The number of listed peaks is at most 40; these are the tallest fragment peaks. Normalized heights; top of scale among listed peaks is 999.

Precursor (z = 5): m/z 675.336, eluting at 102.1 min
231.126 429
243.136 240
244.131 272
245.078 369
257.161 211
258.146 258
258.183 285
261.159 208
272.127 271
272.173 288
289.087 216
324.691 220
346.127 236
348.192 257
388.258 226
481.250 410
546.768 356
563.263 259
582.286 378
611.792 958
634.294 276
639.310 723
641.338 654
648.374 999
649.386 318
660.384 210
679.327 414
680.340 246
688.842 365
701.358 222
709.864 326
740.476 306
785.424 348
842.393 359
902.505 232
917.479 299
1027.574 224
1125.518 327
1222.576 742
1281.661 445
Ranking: {"AMSTDEFFDKLEAEVLKHPAVNDHPYLQK": "uncertain"}
Neutral mass: 3371.644 Da
Peak annotations: 388.258 (y3) | 648.374 (y5) | 324.691 (y5++) | 785.424 (y6) | 1281.661 (y11) | 641.338 (y11++) | 709.864 (y12++) | 257.161 (y2-H2O) | 258.146 (y2-NH3) | 701.358 (y12-NH3++) | 634.294 (b11-H2O++) | 346.127 (int. TDE)

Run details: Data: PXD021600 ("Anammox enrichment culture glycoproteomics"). Species in the dataset: Candidatus Kuenenia stuttgartensis and Candidatus Brocadia sapporoensis. The sample: material: enrichment culture biomass. Digestion protease: trypsin. How were the spectra acquired? On Q Exactive, using HCD.